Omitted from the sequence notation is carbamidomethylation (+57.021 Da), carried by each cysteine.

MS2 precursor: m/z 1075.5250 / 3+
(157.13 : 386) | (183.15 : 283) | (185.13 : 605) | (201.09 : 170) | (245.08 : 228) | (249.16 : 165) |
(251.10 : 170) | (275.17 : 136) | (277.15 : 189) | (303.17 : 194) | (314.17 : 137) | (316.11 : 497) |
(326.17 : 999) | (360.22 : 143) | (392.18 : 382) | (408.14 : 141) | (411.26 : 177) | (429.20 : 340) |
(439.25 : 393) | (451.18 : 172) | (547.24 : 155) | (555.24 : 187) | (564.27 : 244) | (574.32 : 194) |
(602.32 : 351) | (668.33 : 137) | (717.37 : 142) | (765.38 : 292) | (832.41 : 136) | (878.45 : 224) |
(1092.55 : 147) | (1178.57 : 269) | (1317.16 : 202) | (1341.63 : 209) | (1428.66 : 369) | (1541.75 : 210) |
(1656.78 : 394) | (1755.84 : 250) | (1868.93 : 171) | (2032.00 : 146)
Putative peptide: LAEDYPIDLYYLVDLSYSMKDDLENVK 99%
Chemical formula: C147H222N30O49S | Theoretical neutral mass: 3223.5523 Da | Precursor error: +0.3 ppm | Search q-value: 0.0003 | Taxon: Salmo salar | Precursor neutral mass: 3223.553 Da
Labelled peaks:
  326.17 int(PID)
  185.13 b2
  316.11 int(AED)
  1656.78 y14
  439.25 int(PIDL)
  157.13 a2
  392.18 int(DLY)
  1428.66 y12
  429.20 b4
  765.38 int(PIDLYY)
  1178.57 y10
  1755.84 y15
  1541.75 y13
  1341.63 y11
  1317.16 y22 2+
  555.24 int(DLYY)
  1868.93 y16
  2032.00 y17
  360.22 y3
  717.37 y6
  408.14 int(EDY)
  314.17 b3
  832.41 y7

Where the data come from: The sample was prepared from Salmo salar. Atlantic salmon were fed a fishmeal control diet or diets with soybean meal and/or Candida utilis yeast to study distal intestine responses and plasma proteome changes. Plasma from four fish per diet (fishmeal, soybean meal, soybean meal plus 200 g/kg C. utilis, fishmeal plus 200 g/kg C. utilis) was sampled after 30 days of feeding and analysed by label-free proteomics. Sample details: material: blood plasma. Protein digestion was performed with trypsin. For these measurements the instrument was Q Exactive.